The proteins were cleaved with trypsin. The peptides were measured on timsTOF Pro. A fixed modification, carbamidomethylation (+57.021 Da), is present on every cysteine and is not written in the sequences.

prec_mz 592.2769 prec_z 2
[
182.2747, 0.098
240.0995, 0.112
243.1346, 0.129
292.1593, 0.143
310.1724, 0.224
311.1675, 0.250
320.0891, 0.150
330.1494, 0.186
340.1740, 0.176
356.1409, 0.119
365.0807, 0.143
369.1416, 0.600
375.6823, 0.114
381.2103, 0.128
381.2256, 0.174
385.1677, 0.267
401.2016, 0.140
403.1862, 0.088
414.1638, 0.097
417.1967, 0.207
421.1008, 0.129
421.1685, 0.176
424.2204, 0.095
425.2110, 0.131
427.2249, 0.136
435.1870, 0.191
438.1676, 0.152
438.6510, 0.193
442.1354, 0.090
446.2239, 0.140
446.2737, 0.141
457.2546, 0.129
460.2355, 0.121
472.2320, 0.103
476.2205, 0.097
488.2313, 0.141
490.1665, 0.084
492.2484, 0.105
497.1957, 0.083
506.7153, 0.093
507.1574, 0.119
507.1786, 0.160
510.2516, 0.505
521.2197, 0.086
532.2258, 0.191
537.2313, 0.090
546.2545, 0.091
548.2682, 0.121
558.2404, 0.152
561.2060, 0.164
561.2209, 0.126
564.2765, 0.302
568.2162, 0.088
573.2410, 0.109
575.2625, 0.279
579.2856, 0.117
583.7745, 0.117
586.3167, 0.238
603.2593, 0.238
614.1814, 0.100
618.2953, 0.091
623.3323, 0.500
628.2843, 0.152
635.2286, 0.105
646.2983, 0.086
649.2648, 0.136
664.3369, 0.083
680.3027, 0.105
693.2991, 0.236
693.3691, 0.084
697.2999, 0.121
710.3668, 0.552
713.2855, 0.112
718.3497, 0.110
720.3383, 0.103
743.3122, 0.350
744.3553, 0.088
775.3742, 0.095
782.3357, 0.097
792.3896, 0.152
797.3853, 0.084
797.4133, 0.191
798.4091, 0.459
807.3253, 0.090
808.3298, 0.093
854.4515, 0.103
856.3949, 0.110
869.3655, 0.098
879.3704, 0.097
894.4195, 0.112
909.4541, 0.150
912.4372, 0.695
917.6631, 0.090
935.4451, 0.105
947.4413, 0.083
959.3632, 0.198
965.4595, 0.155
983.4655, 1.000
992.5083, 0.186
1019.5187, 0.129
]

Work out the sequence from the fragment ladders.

In neutral form, the 2+ precursor at m/z 592.2769 has a mass of 1182.539 Da.

The y series goes from the C-terminus, and its starting value is water plus a proton (19.018):
y2 310.1724: +291.1546 = perhaps K + Y (order unknown)
y3 381.2103: +71.0379 = A
y4 510.2516: +129.0413 = E
y5 623.3323: +113.0807 = L/I
y6 710.3668: +87.0345 = S
y7 797.4133: +87.0465 = S
y8 912.4372: +115.0239 = D
y9 983.4655: +71.0283 = A
Intact peptide (MH+) less the final y ion: 200.08 = perhaps A + E (order unknown)

Partial sequence: {200.08}ADSSLEA{291.1546}. Mass does not tell L from I, so L stands for either.

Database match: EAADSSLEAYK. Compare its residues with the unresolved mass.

EA weighs 200.080, for the gap of 200.08.
YK weighs 291.158, for the gap of 291.1546.
Peptide mass: 1182.540 Da (calculated).

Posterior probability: 0.99
Peaks accounted for: y9 at 983.47; y8 at 912.44; b4-18 at 369.14; y6 at 710.37; y4 at 510.25; y5 at 623.33; y2 at 310.17; int. SSLE at 417.20; y7 at 797.41; y9-18 at 965.46; int. SLEA at 401.20; y3 at 381.21; b6 at 561.22; prec-17^2 at 583.77; y8-18 at 894.42; y4-18 at 492.25